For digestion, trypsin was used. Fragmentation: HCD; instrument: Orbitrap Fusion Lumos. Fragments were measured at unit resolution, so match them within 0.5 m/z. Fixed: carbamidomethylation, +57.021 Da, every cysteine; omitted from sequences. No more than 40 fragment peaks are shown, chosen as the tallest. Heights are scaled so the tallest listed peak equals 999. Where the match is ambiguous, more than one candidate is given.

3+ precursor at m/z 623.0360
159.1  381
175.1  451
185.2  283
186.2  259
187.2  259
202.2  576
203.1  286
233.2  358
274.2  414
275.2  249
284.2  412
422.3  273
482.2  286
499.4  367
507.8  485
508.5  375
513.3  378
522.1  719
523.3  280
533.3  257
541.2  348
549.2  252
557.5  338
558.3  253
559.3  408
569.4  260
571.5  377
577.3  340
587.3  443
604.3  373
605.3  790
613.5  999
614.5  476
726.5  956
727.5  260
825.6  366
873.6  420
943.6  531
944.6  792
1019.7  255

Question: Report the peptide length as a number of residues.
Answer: Length: 17 residues.

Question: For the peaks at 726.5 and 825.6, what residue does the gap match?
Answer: The residue mass of valine (V) is 99.1, which matches the gap of 99.1.

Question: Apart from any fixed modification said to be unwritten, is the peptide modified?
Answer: No modification to report.

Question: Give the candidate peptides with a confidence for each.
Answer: KGDVVHVLGHVLPLEVR (secure, 99%)

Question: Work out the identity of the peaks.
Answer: y1 175.1, y3++ 202.2, y2 274.2, y8++ or b5-NH3 482.2, b5 499.4, b10++ 522.1, b11++ 571.5, y5 613.5, y5 isotope 614.5, y6 726.5, y6 isotope 727.5, y7 825.6, y9 1019.7